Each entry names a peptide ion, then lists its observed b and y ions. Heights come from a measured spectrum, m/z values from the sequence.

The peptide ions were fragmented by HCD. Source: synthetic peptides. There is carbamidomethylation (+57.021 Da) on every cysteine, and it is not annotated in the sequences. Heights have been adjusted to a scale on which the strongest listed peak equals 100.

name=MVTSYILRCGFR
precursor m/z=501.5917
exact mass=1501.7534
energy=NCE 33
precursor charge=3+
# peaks
175.119,3 [y1]; 231.116,6 [b2]; 461.258,2 [y7++]; 539.240,2 [y4]; 542.790,5 [y8++]; 586.306,13 [y9++]
636.830,100 [y10++]; 686.364,26 [y11++]
$$$$

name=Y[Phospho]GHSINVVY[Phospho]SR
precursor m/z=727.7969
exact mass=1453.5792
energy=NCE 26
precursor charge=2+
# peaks
175.119,12 [y1]; 262.151,11 [y2]; 438.117,52 [b3]; 505.181,34 [y3]; 525.149,17 [b4]; 577.771,100 [y9++]
604.249,36 [y4]; 606.282,11 [y10++]; 638.233,27 [b5]; 703.317,17 [y5]; 752.276,13 [b6]; 817.360,64 [y6]
851.345,24 [b7]; 930.444,28 [y7]; 950.413,21 [b8]; 1017.477,59 [y8]; 1193.443,8 [b9]
$$$$

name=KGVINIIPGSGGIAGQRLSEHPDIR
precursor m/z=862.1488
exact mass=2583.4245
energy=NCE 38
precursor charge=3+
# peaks
175.119,25 [y1]; 186.124,4 [b2]; 285.192,11 [b3]; 288.203,100 [y2]; 398.276,14 [b4]; 403.230,2 [y3]
500.283,7 [y4]; 512.319,4 [b5]; 625.403,10 [b6]; 637.342,12 [y5]; 738.487,5 [b7]; 853.416,3 [y7]
875.453,2 [y17++]; 923.980,38 [y18++]; 966.500,2 [y8]; 980.522,12 [y19++]; 1037.064,4 [y20++]; 1094.085,8 [y21++]
1150.627,3 [y22++]
$$$$

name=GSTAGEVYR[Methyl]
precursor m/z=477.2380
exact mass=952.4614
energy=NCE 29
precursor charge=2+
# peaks
145.061,3 [b2]; 189.135,7 [y1]; 246.108,4 [b3]; 317.146,2 [b4]; 352.198,9 [y2]; 354.687,3 [y6++]
405.211,2 [y7++]; 451.266,20 [y3]; 580.309,20 [y4]; 637.330,100 [y5]; 708.367,45 [y6]; 809.415,9 [y7]
$$$$

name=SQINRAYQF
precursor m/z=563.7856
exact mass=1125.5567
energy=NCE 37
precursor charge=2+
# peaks
166.086,39 [y1]; 216.098,95 [b2]; 294.145,8 [y2]; 300.167,2 [b5++]; 329.182,4 [b3]; 335.685,2 [b6++]
399.698,3 [y6++]; 599.326,27 [b5]; 670.363,34 [b6]; 684.346,8 [y5]; 798.389,55 [y6]; 833.426,49 [b7]
911.473,100 [y7]; 961.485,18 [b8]
$$$$

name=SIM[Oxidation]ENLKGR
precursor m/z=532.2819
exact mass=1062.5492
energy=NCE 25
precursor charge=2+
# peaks
201.123,17 [b2]; 232.140,17 [y2]; 348.159,13 [b3]; 360.235,11 [y3]; 432.224,100 [y7++]; 473.319,9 [y4]
477.201,2 [b4]; 488.766,11 [y8++]; 587.362,15 [y5]; 591.244,2 [b5]; 704.328,7 [b6]; 716.405,28 [y6]
863.440,43 [y7]
$$$$

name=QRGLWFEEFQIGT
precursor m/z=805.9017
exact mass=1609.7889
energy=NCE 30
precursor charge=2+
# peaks
120.066,15 [y1]; 177.087,19 [y2]; 285.167,8 [b2]; 290.171,18 [y3]; 394.714,7 [b6++]; 418.230,8 [y4]
455.272,26 [b4]; 459.235,17 [b7++]; 523.756,61 [b8++]; 597.291,27 [b9++]; 641.352,54 [b5]; 661.320,37 [b10++]
717.862,11 [b11++]; 788.420,39 [b6]; 917.463,47 [b7]; 1046.505,100 [b8]; 1193.574,52 [b9]; 1321.632,82 [b10]
1434.716,9 [b11]
$$$$

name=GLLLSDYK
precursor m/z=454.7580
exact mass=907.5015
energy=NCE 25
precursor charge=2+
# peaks
147.113,3 [y1]; 171.113,36 [b2]; 284.197,34 [b3]; 310.176,25 [y2]; 369.705,22 [y6++]; 397.281,3 [b4]
425.203,5 [y3]; 512.235,55 [y4]; 625.319,90 [y5]; 738.403,100 [y6]
$$$$